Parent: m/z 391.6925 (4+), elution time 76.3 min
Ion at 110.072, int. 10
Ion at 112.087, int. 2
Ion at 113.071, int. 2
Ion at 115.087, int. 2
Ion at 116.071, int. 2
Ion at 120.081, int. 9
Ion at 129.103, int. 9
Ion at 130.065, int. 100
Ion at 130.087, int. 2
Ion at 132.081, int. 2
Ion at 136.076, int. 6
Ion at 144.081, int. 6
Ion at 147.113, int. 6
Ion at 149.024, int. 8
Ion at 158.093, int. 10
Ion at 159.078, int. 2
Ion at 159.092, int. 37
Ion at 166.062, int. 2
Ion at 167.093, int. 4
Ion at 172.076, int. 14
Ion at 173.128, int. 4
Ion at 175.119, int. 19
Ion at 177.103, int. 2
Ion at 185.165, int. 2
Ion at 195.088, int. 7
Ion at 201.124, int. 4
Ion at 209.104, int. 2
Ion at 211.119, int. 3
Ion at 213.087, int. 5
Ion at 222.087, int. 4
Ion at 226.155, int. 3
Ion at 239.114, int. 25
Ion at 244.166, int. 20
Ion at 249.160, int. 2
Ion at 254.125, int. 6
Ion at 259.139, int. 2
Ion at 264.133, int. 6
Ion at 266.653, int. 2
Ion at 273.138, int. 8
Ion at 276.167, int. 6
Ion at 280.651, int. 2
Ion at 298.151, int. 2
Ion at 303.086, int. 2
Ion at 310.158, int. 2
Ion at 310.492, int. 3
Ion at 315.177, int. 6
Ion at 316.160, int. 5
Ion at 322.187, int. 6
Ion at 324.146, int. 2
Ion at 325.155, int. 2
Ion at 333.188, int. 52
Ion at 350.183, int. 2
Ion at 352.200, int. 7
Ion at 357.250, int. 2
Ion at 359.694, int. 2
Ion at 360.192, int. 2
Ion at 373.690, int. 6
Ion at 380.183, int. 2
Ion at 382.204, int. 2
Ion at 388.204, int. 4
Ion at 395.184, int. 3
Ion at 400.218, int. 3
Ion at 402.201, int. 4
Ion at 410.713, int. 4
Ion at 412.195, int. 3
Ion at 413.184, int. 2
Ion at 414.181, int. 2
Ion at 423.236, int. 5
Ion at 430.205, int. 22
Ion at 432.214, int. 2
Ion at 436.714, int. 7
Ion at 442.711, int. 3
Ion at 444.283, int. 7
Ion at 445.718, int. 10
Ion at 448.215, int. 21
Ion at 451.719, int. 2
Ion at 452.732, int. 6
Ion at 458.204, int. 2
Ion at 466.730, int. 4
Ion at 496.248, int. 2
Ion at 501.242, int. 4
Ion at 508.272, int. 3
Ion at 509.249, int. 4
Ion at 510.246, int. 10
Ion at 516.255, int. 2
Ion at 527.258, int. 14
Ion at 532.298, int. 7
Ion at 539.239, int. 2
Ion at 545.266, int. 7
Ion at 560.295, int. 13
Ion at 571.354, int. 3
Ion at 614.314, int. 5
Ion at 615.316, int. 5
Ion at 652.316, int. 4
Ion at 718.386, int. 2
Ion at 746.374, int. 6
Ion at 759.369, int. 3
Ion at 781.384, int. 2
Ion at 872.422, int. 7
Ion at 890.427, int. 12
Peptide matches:
* THIAHWWSPDGTR, probability 0.99
Modifications: none
Calculated mass: 1562.7379 Da
Mass error: +1.9 ppm
Intensity explained: 47%
Protein: A-type potassium channel modulatory protein DPP6 (DPP6, P42658)
Protein positions: 300-312
Stretches of unproven order: T1-H2
Assigned peaks:
y1 175.12
y2 276.17
y3 333.19
y4 448.22
y5 545.27
y5++ 273.14
b2 239.11
b3 352.20
b4 423.24
b5 560.30
b5++ 280.65
b6 746.37
b6++ 373.69
b7++ 466.73
b8++ 510.25
b11+++ 430.21
y1-NH3 158.09
y2-NH3 259.14
y3-H2O 315.18
y3-NH3 316.16
y5-H2O 527.26
y5-H2O++ 264.13
b8-H2O++ 501.24
a2 211.12
a5 532.30
internal GT 159.08
internal AH 209.10
internal PD 213.09
internal HIA 322.19
internal HW 324.15
internal AHW 395.18
H immonium 110.07
R-NH3 immonium 112.09
W immonium 159.09

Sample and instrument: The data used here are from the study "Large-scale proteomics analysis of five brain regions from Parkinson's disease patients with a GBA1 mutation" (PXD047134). The analysed material came from Homo sapiens. Sample conditions: material: brain tissue; clinical group: idiopathic Parkinson's disease. The digest was prepared with trypsin. Fragment spectra were generated by HCD and measured on Q Exactive HF.